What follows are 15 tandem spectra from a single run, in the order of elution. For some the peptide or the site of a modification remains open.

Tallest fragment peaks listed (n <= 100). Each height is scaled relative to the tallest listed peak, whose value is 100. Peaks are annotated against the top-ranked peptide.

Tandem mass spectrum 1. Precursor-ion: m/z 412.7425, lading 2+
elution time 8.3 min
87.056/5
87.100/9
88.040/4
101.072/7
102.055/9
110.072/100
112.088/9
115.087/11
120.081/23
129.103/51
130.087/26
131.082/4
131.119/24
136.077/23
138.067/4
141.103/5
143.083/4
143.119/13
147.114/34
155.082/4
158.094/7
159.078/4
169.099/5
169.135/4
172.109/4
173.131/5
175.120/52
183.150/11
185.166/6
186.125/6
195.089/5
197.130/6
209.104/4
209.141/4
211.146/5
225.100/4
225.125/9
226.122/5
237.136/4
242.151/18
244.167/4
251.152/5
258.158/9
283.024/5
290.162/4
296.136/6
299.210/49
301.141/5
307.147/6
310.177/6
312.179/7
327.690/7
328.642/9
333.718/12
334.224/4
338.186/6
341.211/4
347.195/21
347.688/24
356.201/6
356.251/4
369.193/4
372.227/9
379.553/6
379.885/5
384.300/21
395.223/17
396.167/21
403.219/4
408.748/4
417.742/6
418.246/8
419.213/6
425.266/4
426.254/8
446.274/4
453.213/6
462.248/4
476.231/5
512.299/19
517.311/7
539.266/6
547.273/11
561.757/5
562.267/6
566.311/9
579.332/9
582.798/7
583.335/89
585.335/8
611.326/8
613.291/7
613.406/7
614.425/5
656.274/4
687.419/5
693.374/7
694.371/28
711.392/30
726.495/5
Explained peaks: y1 +R at 175.120; y2 +H at 312.179; y3 +L at 425.266; y4 +S at 512.299; y5 +A at 583.335; y6 +Q at 711.392; y6²⁺ at 356.201; b2 +IQ at 242.151; y1-NH3 at 158.094; y5-NH3 at 566.311; y6-NH3 at 694.371; y6-H2O²⁺ at 347.195; y6-NH3²⁺ at 347.688; b2-NH3 at 225.125; internal SLH at 338.186; Q immonium at 101.072; H immonium at 110.072; R-NH3 immonium at 112.088
Proposed peptide: IQASLHR
Estimated confidence: 0.99

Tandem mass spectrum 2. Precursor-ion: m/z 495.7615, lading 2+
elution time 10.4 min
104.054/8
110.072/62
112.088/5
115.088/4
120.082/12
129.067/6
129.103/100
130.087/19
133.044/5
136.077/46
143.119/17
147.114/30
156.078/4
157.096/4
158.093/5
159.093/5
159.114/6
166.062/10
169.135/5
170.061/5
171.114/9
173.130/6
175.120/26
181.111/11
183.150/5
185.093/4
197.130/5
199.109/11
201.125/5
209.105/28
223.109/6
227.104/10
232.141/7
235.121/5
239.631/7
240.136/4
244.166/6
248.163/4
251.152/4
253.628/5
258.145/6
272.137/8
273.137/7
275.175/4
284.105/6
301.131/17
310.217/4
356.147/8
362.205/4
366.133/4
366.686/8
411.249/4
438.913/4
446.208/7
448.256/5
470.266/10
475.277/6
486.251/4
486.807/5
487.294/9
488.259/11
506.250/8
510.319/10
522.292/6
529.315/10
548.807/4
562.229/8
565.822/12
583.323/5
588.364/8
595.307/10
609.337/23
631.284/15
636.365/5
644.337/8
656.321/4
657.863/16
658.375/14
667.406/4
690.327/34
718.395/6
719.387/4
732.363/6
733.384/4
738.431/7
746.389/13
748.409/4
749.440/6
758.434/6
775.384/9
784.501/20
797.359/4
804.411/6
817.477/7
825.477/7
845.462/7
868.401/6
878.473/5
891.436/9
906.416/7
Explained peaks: y1 +K at 147.114; y6 at 733.384; b2 +KE at 258.145; y1-H2O at 129.103; y1-NH3 at 130.087; b2-H2O at 240.136; b3-NH3 at 356.147
Proposed peptide: KEDDEKVK
Estimated confidence: 0.60

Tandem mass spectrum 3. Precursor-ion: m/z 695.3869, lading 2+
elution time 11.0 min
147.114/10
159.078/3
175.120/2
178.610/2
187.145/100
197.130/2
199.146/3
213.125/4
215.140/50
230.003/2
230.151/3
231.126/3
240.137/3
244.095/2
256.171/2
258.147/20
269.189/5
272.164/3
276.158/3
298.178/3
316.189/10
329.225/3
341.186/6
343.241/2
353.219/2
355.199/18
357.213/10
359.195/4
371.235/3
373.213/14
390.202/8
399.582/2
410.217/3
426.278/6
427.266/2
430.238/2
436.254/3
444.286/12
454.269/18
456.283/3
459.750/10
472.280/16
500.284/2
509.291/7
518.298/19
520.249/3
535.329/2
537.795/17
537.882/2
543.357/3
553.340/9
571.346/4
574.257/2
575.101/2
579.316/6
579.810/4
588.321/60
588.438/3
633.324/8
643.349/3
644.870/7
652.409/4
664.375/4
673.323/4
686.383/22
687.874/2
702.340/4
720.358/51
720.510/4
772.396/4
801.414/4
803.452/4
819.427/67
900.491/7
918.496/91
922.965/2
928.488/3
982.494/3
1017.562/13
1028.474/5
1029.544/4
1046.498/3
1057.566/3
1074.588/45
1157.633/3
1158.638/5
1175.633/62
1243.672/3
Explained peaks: y1 +K at 147.114; y3 +EN at 390.202; y9 at 1017.562; y9²⁺ at 509.291; y11 +GT at 1175.633; y11²⁺ at 588.321; y12²⁺ +L at 644.870; b2 +TL at 215.140; b3 +G at 272.164; b4 +T at 373.213; b12 at 1243.672; y9-H2O²⁺ at 500.284; y11-H2O at 1157.633; y11-H2O²⁺ at 579.316; y11-NH3²⁺ at 579.810; b2-H2O at 197.130; b4-H2O at 355.199; b9-H2O²⁺ at 427.266; a2 at 187.145; precursor-H2O²⁺ at 686.383; internal GT at 159.078; internal SIG-H2O at 240.137; internal EN at 244.095; internal SIG at 258.147
Proposed peptide: TLGTLKSIGEENK
Estimated confidence: 0.80
Could also be: TLGTLKSIGENEK (prob. 0.10)
The peaks leave doubt about the order of one residue pair.

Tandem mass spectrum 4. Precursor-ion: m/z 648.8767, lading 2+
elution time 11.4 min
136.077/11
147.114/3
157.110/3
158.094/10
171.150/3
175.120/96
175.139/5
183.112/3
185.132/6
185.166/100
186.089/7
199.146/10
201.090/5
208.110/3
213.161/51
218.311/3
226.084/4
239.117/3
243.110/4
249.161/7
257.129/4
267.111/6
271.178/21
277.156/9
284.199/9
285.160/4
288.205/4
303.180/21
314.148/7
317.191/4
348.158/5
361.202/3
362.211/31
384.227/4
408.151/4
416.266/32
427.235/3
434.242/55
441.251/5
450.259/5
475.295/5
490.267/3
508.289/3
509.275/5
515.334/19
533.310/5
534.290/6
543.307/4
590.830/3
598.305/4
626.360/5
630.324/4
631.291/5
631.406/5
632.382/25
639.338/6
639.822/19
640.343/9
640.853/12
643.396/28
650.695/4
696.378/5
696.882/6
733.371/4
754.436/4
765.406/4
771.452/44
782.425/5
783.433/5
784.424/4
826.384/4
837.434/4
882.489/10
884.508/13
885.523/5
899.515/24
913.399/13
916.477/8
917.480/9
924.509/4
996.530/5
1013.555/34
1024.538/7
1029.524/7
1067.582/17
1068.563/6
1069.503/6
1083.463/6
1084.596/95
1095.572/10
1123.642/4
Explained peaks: y1 +R at 175.120; y2 +Q at 303.180; y3 +L at 416.266; y4 +V at 515.334; y5 +Q at 643.396; y6 +Q at 771.452; y7 +Q at 899.515; y7²⁺ at 450.259; y8 +N at 1013.555; y9 +A at 1084.596; b2 +VI at 213.161; b3 +A at 284.199; b7 at 782.425; y1-H2O at 157.110; y1-NH3 at 158.094; y5-NH3 at 626.360; y6-NH3 at 754.436; y7-NH3 at 882.489; y8-NH3 at 996.530; y9-NH3 at 1067.582; y9-NH3²⁺ at 534.290; y10-NH3²⁺ at 590.830; b5-H2O at 508.289; b5-NH3 at 509.275; b7-NH3 at 765.406; a2 at 185.166; internal AN at 186.089; internal NQ at 243.110; internal QQ at 257.129; internal ANQ at 314.148; internal IANQ at 427.235
Proposed peptide: VIANQQQVLQR
Estimated confidence: 0.99

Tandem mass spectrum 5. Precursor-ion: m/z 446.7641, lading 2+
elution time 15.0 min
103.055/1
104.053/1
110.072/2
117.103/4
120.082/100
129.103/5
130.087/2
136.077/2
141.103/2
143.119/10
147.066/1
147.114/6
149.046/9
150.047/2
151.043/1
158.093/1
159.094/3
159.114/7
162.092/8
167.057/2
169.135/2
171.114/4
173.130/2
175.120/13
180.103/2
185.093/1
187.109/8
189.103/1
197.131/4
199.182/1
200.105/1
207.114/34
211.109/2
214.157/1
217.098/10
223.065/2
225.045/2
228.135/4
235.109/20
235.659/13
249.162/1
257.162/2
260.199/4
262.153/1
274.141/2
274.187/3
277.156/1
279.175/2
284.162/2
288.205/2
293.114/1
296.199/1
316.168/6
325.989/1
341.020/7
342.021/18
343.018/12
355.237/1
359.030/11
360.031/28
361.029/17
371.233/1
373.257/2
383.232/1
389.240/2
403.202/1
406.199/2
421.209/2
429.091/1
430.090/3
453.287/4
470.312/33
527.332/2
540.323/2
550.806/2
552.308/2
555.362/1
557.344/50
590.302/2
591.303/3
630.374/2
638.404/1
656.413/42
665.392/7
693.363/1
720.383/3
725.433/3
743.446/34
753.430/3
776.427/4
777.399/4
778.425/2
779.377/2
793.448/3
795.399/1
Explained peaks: y1 +K at 147.114; y2 +L at 260.199; y3 +E at 389.240; y4 +Y at 552.308; y5 +L at 665.392; y6 +Q at 793.448; b2 +VQ at 228.135; y1-H2O at 129.103; y1-NH3 at 130.087; y3-H2O at 371.233; y6-NH3 at 776.427; b2-NH3 at 211.109; Y immonium at 136.077
Proposed peptide: VQLYELK
Estimated confidence: 0.75
Could also be: LNLYELK (prob. 0.15)
Another sequence also explains some of the peaks.

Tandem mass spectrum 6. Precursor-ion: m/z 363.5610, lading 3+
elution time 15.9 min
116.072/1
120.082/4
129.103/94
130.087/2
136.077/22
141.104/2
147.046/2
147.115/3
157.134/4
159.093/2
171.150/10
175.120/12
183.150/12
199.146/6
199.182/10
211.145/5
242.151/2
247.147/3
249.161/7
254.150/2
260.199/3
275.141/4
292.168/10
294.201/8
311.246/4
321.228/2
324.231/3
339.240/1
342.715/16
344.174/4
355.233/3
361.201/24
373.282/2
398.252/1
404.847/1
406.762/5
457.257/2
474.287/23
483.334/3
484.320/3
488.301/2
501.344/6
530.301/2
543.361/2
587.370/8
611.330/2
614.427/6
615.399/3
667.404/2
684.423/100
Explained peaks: y1 +R at 175.120; y2 +W at 361.201; y3 +L at 474.287; y4 +I at 587.370; y5 +P at 684.423; y5²⁺ at 342.715; y6²⁺ +K at 406.762; y2-NH3 at 344.174; y3-NH3 at 457.257; y6-NH3²⁺ at 398.252; a2 at 249.161; internal PI-CO at 183.150; internal PI at 211.145; internal YK at 292.168; internal PIL at 324.231; internal KPI at 339.240; Y immonium at 136.077; W immonium at 159.093
Proposed peptide: LYKPILWR
Estimated confidence: 0.99

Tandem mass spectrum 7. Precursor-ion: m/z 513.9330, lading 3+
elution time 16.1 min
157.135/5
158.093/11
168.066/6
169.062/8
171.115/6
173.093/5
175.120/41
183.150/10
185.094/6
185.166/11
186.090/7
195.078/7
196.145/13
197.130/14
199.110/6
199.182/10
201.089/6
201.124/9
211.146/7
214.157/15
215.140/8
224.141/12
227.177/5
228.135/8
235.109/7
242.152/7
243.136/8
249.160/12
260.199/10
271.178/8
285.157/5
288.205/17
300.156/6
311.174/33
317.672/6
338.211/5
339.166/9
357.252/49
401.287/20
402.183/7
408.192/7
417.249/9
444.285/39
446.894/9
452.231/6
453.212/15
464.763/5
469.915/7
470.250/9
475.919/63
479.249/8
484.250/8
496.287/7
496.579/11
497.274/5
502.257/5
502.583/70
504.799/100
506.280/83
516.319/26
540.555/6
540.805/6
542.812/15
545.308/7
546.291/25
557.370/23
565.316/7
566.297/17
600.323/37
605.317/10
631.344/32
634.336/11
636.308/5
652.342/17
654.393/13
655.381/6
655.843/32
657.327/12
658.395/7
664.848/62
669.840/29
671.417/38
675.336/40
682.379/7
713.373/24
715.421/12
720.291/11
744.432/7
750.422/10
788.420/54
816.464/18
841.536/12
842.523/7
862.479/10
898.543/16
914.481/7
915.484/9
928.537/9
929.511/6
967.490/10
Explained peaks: y1 +R at 175.120; y2 +I at 288.205; y3 +I at 401.287; y4 +D at 516.319; y5 +D at 631.344; y6 +L at 744.432; y8²⁺ +PS at 464.763; y9²⁺ +R at 542.812; y10²⁺ +D at 600.323; y11²⁺ +E at 664.848; y12²⁺ +P at 713.373; y12³⁺ at 475.919; y1-NH3 at 158.093; y2-NH3 at 271.178; y11-H2O²⁺ at 655.843; b2-NH3 at 195.078
Proposed peptide: NPEDRPSLDDIIR
Estimated confidence: 0.99
Likely interfering peptide: LADALQELR (2+), giving b3 at 300.156; y3 at 417.249; y4 at 545.308; y5 at 658.395

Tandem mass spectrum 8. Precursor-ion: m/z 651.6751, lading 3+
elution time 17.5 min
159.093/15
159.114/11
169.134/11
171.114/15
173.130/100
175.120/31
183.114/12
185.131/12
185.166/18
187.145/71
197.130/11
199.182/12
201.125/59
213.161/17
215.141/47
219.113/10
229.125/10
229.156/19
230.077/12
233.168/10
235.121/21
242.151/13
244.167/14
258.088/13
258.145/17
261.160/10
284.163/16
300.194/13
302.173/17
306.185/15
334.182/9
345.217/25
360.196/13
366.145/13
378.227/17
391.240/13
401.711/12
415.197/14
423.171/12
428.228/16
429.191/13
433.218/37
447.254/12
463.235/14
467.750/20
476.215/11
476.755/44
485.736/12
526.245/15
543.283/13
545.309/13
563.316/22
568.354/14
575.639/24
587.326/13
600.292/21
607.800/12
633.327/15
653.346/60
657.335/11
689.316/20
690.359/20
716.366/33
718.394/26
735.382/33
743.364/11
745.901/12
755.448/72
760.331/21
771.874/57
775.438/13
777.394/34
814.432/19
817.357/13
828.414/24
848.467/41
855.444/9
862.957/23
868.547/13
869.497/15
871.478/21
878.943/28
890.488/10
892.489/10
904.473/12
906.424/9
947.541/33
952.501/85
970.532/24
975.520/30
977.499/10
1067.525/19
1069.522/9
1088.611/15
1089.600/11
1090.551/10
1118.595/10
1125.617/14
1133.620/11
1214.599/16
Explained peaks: y1 +R at 175.120; y5 at 545.309; y7 +PL at 755.448; y7²⁺ at 378.227; y10 +PC(cam)L at 1125.617; y10²⁺ at 563.316; y13²⁺ +LDH at 745.901; y14²⁺ +H at 814.432; y15²⁺ +P at 862.957; y15³⁺ at 575.639; b4 at 463.235; b7 +LDH at 828.414; y4-NH3²⁺ at 229.125; a2 at 201.125
Proposed peptide: LDPHLDHPC(cam)LPLAEAVR
Estimated confidence: 0.90

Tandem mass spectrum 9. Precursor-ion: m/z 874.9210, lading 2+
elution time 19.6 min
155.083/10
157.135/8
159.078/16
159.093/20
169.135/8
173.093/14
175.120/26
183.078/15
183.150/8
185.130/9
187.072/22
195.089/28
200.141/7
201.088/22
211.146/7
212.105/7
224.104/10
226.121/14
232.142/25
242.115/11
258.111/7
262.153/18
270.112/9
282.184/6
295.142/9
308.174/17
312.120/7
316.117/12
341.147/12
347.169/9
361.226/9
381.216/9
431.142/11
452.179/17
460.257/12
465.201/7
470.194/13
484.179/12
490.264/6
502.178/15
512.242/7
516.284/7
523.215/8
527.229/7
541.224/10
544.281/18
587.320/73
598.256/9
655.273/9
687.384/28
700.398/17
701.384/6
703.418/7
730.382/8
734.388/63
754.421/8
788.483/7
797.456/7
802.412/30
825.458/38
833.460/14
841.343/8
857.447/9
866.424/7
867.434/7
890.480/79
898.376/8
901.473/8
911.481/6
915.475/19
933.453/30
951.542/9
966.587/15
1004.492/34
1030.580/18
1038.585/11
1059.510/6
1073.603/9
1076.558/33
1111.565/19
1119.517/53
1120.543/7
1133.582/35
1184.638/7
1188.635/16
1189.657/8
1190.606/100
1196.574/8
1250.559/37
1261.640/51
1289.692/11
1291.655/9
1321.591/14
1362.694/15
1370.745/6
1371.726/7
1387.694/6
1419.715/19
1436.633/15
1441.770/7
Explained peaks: y1 +R at 175.120; y2 +S at 262.153; y3 +V at 361.226; y4 +E at 490.264; y5 +P at 587.320; y6 +F at 734.388; y7 +V at 833.460; y8 +G at 890.480; y9 +W at 1076.558; y10 +G at 1133.582; y11 +G at 1190.606; y12 +A at 1261.640; y13 +T at 1362.694; y14 +G at 1419.715; b2 +EA at 201.088; b2-H2O at 183.078; b3-H2O at 312.120; b5-H2O at 470.194; b6-H2O at 541.224; b7-H2O at 598.256; b8-H2O at 655.273; b10-H2O at 898.376; a2 at 173.093; internal GT at 159.078; internal EG at 187.072; internal AEG at 258.111; W immonium at 159.093
Proposed peptide: EAEGTAGGWGVFPEVSR
Estimated confidence: 0.99

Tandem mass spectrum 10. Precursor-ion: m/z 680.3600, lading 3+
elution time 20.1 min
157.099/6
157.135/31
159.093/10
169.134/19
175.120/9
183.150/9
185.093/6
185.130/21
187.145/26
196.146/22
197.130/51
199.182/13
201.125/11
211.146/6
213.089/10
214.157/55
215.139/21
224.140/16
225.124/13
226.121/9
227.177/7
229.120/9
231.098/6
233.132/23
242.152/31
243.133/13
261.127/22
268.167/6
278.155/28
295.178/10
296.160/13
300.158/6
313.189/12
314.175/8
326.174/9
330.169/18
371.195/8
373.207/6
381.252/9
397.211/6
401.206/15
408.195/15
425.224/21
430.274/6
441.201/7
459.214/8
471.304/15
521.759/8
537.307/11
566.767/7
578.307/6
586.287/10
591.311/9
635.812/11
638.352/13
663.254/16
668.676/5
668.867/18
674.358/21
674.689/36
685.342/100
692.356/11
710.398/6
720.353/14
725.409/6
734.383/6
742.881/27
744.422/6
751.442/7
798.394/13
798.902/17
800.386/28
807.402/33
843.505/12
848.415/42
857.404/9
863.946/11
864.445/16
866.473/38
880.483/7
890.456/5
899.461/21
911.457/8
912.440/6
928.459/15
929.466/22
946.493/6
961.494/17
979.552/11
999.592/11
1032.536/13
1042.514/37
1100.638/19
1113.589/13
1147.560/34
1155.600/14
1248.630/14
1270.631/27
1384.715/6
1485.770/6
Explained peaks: y2 +MK at 278.155; y3 +F at 425.224; y5 +PY at 685.342; y7 +KD at 928.459; y8 +N at 1042.514; y8²⁺ at 521.759; y9 +I at 1155.600; y9²⁺ at 578.307; y10 +D at 1270.631; y10²⁺ at 635.812; y11²⁺ +I at 692.356; y12²⁺ +T at 742.881; y13²⁺ +E at 807.402; y14²⁺ +L at 863.946; y15²⁺ +A at 899.461; b2 +QL at 242.152; b3 +A at 313.189; y2-NH3 at 261.127; y3-NH3 at 408.195; y13-H2O²⁺ at 798.394; y15-H2O²⁺ at 890.456; b2-H2O at 224.140; b2-NH3 at 225.124; b3-H2O at 295.178; b3-NH3 at 296.160; b5-H2O at 537.307; b6-H2O at 638.352; b7-H2O at 751.442; b8-H2O at 866.473; b9-H2O at 979.552; b12-H2O²⁺ at 668.867; a2 at 214.157; precursor-H2O³⁺ at 674.358; precursor-NH3³⁺ at 674.689; internal LA-CO at 157.135; internal DP-CO at 185.093; internal LA at 185.130; internal TI-CO at 187.145; internal TI-H2O at 197.130; internal ID-CO at 201.125; internal DP at 213.089; internal TI at 215.139; internal ID at 229.120; internal ET at 231.098; internal ALE at 314.175; internal TID at 330.169; internal ETID at 459.214; y13-H2O²⁺ 13C at 798.902; y14²⁺ 13C at 864.445
Proposed peptide: QLALETIDINKDPYFMK
Estimated confidence: 0.99

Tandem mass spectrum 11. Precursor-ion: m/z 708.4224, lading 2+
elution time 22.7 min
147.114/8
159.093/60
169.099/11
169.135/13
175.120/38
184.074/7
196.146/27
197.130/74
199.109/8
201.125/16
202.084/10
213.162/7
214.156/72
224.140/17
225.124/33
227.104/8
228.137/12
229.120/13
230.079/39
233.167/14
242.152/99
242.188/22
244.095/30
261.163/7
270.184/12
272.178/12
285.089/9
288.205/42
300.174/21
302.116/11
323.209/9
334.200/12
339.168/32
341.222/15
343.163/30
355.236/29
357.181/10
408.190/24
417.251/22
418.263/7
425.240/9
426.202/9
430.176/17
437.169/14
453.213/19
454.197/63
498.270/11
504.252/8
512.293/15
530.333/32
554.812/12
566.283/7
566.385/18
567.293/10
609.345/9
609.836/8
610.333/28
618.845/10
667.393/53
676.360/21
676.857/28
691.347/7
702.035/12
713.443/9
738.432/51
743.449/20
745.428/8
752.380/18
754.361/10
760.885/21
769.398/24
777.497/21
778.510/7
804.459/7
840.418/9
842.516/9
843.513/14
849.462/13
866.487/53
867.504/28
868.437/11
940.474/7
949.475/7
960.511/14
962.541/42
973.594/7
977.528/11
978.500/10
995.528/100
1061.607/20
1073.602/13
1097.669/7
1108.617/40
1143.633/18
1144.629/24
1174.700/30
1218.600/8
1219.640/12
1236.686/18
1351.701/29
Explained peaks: y1 +K at 147.114; y4 +LAS at 418.263; y8 at 804.459; y10 +GT at 962.541; y11 +V at 1061.607; y12 +L at 1174.700; b2 +LQ at 242.152; b3 +L at 355.236; b2-H2O at 224.140; b2-NH3 at 225.124; a2 at 214.156
Proposed peptide: LQLVGTAAMLLASK
Estimated confidence: 0.90
Likely interfering peptide: QLNDLWDQIEQAHLELR (3+), giving y1 at 175.120; y2 at 288.205; y3 at 417.251; y4 at 530.333; y5 at 667.393; y6 at 738.432; y7 at 866.487; y8 at 995.528; y9 at 1108.617; y10 at 1236.686; y11 at 1351.701

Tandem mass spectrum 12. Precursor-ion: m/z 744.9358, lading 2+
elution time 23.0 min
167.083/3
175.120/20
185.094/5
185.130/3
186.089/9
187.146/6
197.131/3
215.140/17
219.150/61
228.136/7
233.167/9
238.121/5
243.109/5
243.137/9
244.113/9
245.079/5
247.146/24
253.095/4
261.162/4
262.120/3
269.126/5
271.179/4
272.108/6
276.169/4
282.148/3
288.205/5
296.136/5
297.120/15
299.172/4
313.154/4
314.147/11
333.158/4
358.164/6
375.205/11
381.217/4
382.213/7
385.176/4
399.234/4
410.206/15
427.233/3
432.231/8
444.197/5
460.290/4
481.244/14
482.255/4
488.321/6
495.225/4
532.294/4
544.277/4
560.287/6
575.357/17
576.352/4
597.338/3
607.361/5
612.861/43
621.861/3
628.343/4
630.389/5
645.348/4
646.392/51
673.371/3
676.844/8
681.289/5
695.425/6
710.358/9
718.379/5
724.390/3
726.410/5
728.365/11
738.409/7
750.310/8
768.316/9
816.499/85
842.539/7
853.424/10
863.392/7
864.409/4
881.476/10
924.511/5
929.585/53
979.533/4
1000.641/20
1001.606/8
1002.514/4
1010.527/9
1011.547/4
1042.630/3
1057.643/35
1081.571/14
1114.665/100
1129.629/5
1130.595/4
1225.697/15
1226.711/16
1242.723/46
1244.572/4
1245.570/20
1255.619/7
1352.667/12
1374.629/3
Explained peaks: y1 +R at 175.120; y2 +L at 288.205; y4 +SL at 488.321; y5 +S at 575.357; y6 +A at 646.392; y8 +AV at 816.499; y9 +L at 929.585; y11 +GA at 1057.643; y12 +G at 1114.665; y13 +Q at 1242.723; y13²⁺ at 621.861; b2 +FV at 247.146; b3 +Q at 375.205; b4 +G at 432.231; b6 +GA at 560.287; b7 +L at 673.371; y2-NH3 at 271.179; y13-NH3 at 1225.697; y13-H2O²⁺ at 612.861; a2 at 219.150; a6 at 532.294; internal AL at 185.130; internal QG at 186.089; internal VQ at 228.136; internal QGG at 243.109; internal GGAL at 299.172; internal QGGA at 314.147; y13-NH3 13C at 1226.711
Proposed peptide: FVQGGALAVASSLLR
Estimated confidence: 0.99

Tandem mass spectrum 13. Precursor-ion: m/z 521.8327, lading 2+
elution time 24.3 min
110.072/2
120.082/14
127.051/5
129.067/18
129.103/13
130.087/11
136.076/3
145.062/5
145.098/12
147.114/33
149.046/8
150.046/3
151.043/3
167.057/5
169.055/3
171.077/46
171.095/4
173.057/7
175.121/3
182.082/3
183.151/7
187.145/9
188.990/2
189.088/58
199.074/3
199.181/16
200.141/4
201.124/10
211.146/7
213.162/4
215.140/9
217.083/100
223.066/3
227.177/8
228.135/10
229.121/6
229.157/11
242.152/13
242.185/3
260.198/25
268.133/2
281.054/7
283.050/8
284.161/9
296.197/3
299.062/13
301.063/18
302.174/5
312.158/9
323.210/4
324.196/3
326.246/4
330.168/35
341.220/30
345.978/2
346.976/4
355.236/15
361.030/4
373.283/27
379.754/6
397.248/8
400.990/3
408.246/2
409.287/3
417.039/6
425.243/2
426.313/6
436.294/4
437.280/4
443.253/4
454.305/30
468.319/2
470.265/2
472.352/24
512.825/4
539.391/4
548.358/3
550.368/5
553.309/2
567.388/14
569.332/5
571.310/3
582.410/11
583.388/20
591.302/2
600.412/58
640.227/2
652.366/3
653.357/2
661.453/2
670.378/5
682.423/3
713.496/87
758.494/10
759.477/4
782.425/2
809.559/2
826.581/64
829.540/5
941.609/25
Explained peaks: y1 +K at 147.114; y2 +L at 260.198; y3 +L at 373.283; y4 +V at 472.352; y5 +Q at 600.412; y6 +L at 713.496; y7 +L at 826.581; y8 +D at 941.609; b2 +TD at 217.083; b3 +L at 330.168; b4 +L at 443.253; b5 +Q at 571.310; b6 +V at 670.378; y1-H2O at 129.103; y1-NH3 at 130.087; y2-H2O at 242.185; y5-NH3 at 583.388; y7-NH3 at 809.559; b2-H2O at 199.074; b3-H2O at 312.158; b4-H2O at 425.243; b6-H2O at 652.366; b6-NH3 at 653.357; a2 at 189.088; a3 at 302.174; precursor-H2O²⁺ at 512.825; internal LL-CO at 199.181; internal QV-CO at 200.141; internal DL-CO at 201.124; internal VL at 213.162; internal LL at 227.177; internal QV at 228.135; internal DL at 229.121; internal LQ at 242.152; internal VLL at 326.246; internal LQV at 341.220; internal LLQ at 355.236; internal LLQV at 454.305; internal DLLQ at 470.265
Proposed peptide: TDLLQVLLK
Estimated confidence: 0.99

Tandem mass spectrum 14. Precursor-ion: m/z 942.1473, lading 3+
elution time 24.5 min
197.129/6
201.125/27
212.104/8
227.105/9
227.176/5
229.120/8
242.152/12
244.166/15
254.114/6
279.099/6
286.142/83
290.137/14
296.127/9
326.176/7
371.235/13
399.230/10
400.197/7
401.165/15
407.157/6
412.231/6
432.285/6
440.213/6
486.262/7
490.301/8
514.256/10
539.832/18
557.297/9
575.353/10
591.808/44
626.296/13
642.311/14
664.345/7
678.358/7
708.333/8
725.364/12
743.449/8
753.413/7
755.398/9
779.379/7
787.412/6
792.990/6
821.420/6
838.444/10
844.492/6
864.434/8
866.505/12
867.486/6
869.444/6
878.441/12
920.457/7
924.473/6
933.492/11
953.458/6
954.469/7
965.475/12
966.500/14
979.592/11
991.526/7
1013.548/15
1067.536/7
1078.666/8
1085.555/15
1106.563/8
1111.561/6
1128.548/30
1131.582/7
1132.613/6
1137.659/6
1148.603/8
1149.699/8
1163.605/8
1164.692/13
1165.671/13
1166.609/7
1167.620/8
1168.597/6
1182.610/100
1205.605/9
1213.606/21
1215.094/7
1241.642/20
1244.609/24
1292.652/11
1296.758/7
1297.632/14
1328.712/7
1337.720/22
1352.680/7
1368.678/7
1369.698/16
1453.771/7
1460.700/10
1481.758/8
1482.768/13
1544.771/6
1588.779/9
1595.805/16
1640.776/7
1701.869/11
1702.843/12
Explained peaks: y10 at 1085.555; y11 +P at 1182.610; y11²⁺ at 591.808; y12 +D at 1297.632; y13 +Y at 1460.700; y21²⁺ at 1213.606; b3 +GID at 286.142; b4 +I at 399.230; b8 at 838.444; y10-H2O at 1067.536; b10-NH3 at 1106.563; internal DIP at 326.176; internal QYD at 407.157; internal PEVN at 440.213; internal PEVNW at 626.296; internal PEVNWV at 725.364
Proposed peptide: GIDIPEVNWVLQYDPPSNASAFVHR
Estimated confidence: 0.90

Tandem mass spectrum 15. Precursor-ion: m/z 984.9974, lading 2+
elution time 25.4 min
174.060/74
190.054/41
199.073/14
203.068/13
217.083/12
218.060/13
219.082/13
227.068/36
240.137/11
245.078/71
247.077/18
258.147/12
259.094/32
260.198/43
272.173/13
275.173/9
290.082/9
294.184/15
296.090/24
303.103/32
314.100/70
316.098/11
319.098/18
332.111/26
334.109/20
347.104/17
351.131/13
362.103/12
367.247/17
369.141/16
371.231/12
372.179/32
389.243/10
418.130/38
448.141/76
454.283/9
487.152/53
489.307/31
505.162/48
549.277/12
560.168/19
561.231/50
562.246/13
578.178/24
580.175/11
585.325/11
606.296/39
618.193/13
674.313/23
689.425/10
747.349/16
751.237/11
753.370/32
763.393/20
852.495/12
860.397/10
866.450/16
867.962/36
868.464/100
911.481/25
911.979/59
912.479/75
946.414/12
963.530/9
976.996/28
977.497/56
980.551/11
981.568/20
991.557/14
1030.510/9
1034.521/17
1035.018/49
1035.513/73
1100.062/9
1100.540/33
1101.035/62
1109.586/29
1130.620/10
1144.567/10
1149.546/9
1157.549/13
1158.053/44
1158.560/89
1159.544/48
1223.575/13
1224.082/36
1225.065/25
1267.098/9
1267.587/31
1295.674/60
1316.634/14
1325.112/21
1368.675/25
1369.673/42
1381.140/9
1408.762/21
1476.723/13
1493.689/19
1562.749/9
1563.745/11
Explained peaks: y2 +QK at 275.173; y4 +TL at 489.307; y6 +TV at 689.425; y7 +Y at 852.495; y8 +Q at 980.551; y9 +E at 1109.586; y10 +W at 1295.674; y11 +I at 1408.762; b1 +(ac)-M(ox) at 190.054; b2 +E at 319.098; b3 +E at 448.141; b4 +L at 561.231; b5 +I at 674.313; b6 +W at 860.397; y2-NH3 at 258.147; y3-NH3 at 371.231; y8-NH3 at 963.530
Proposed peptide: (ac)-M(ox)EELIWEQYTVTLQK
Estimated confidence: 0.90

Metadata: The sample material stems from Homo sapiens. Anti-Flag magnetic bead immunoprecipitation from NETN lysates, SDS-PAGE, Coomassie-stained lanes excised, in-gel trypsin digestion, peptides in 0.5% formic acid; nanoLC (EASY-nLC 1000) on Q Exactive Plus. Sample details: strain: MDA-MB-231; material: cells; genotype: stable expression of Flag-UFL1; treatment: MG132; anti-Flag pull-down of Flag-UFL1; time: 6 h MG132; extract: anti-Flag immunoprecipitate, in-gel tryptic digest. Protease for the digest: trypsin. Fragmentation was carried out by HCD.